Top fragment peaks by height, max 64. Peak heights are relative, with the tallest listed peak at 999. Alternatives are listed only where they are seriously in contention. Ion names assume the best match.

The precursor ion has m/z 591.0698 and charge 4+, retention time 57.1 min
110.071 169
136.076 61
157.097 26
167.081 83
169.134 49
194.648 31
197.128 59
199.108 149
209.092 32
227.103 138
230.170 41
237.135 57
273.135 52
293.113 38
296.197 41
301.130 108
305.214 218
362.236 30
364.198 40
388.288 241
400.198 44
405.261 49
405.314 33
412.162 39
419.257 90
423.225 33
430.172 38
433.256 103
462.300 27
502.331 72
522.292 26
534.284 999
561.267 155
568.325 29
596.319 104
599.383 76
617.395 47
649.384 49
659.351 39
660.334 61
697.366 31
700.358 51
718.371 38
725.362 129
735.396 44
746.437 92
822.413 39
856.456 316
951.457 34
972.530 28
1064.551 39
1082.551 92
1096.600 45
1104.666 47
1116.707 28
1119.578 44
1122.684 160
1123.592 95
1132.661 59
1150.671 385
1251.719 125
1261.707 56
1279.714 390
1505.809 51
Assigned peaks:
110.071	imm H
136.076	imm Y
169.134	internal PV-CO
197.128	internal PV
199.108	internal EP-CO
209.092	internal EP-H2O
227.103	internal EP
237.135	internal VH
273.135	internal HY-CO
293.113	internal YE
296.197	internal PVV
301.130	internal HY
305.214	intact tag
362.236	b1
400.198	internal VHY
412.162	internal HYE-H2O
419.257	b2
423.225	internal PEPV
430.172	internal HYE
433.256	internal PVVH
522.292	internal PEPVV
534.284	b3
561.267	y4
596.319	internal PVVHY
599.383	internal PSK(+304.21)-H2O
617.395	internal PSK(+304.21)
649.384	internal SK(+304.21)E
659.351	internal PEPVVH
660.334	y5
700.358	b5-H2O
718.371	b5
725.362	internal PVVHYE
746.437	internal PSK(+304.21)E
856.456	y7
972.530	internal PSK(+304.21)EPE
1064.551	y9-H2O
1082.551	y9
1122.684	a6
1132.661	b6-H2O
1150.671	b6
1251.719	a7
1261.707	b7-H2O
1279.714	b7
1505.809	b9
Candidate peptides:
1. (+304.21)-GGDPSK(+304.21)EPEPVVHYEI (confident, 99%)
Modifications: a TMTpro tag on the N-terminus and a TMTpro tag on K6
Elemental formula: C94[13C]14H167N21[15N]4O33
Calculated monoisotopic mass: 2360.2509 Da
Mass error: -0.3 ppm
Matched intensity: 83%
Bond coverage: 9 of 15
Observed mass: 2360.250 Da
Stretches of unproven order: P4-S5, P8-E9, P10-V11, H13-I16

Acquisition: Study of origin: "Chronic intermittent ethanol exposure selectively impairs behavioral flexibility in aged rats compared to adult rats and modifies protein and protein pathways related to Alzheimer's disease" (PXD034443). The biological source of the sample is Rattus norvegicus. Protease for the digest: trypsin. Data acquired on Q Exactive HF.